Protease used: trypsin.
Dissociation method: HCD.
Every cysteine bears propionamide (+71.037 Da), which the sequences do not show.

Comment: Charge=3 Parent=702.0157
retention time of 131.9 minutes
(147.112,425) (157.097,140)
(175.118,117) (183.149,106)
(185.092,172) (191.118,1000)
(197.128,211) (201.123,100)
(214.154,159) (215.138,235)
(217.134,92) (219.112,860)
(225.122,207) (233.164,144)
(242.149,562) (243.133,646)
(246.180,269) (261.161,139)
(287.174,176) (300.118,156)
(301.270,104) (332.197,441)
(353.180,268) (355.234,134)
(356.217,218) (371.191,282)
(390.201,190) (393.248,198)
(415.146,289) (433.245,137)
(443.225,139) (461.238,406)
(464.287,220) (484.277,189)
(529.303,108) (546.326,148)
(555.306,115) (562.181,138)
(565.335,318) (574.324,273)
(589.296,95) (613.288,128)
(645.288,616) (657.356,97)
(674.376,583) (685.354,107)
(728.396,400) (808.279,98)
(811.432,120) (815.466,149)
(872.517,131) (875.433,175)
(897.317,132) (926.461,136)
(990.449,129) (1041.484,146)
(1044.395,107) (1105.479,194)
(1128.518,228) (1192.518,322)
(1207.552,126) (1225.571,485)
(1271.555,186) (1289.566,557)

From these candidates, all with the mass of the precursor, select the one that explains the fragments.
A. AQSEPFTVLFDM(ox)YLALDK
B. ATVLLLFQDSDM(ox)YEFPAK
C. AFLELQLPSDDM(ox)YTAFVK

C. Series b and y, matched ions: 1 for A, 1 for B and 18 for C.

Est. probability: 99%
Fragment matches: y1 = 147.112 | internal PS-CO = 157.097 | internal PS = 185.092 | a2 = 191.118 | y3^2 = 197.128 | internal LQ-CO = 214.154 | internal LE-CO = 215.138 | b2 = 219.112 | internal LE-H2O = 225.122 | internal FL-CO = 233.164 | internal LQ = 242.149 | internal LE = 243.133 | y2 = 246.180 | internal FL = 261.161 | internal PSD = 300.118 | b3 = 332.197 | internal ELQ-H2O = 353.180 | internal LQL = 355.234 | internal LEL = 356.217 | internal ELQ = 371.191 | internal FLE = 390.201 | y3 = 393.248 | internal PSDD = 415.146 | a4 = 433.245 | b4-H2O = 443.225 | b4 = 461.238 | y4 = 464.287 | internal LELQ = 484.277 | a5 = 546.326 | internal PSDDM(ox) = 562.181 | y5 = 565.335 | b5 = 574.324 | y11-CH4SO^2 = 613.288 | y11^2 = 645.288 | b6-NH3 = 685.354 | y6 = 728.396 | y7-CH4SO = 811.432 | b7 = 815.466 | y7 = 875.433 | y8-CH4SO = 926.461 | y8 = 990.449 | y9-CH4SO = 1041.484 | y9 = 1105.479 | y10-CH4SO = 1128.518 | y10 = 1192.518 | y11-CH4SO = 1225.571 | y11-H2O = 1271.555 | y11 = 1289.566